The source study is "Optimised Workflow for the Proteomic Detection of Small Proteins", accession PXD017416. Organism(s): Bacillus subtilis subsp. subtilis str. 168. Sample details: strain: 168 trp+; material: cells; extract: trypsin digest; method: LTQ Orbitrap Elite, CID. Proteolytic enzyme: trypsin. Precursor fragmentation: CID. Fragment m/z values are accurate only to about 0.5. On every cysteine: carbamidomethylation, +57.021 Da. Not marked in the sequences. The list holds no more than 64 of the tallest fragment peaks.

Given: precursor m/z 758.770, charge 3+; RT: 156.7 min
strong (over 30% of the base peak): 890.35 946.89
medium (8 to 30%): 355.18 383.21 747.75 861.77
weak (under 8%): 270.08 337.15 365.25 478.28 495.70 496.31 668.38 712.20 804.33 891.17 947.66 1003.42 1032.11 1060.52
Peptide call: (+26.02)-EGGILGDLAPTLLDLLGVEKPK
Confidence: 35%
Other contenders: nothing close
Neutral mass: 2273.288 Da
What each peak is:
m/z 270.08: b3
m/z 355.18: y3-NH3 or a4
m/z 365.25: b4-H2O
m/z 383.21: b4
m/z 478.28: b5-H2O
m/z 496.31: b5
m/z 668.38: b7
m/z 712.20: y13++
m/z 747.75: y14++
m/z 804.33: y15++
m/z 861.77: y16++
m/z 890.35: y17++
m/z 946.89: y18++
m/z 1003.42: y19++
m/z 1032.11: y20++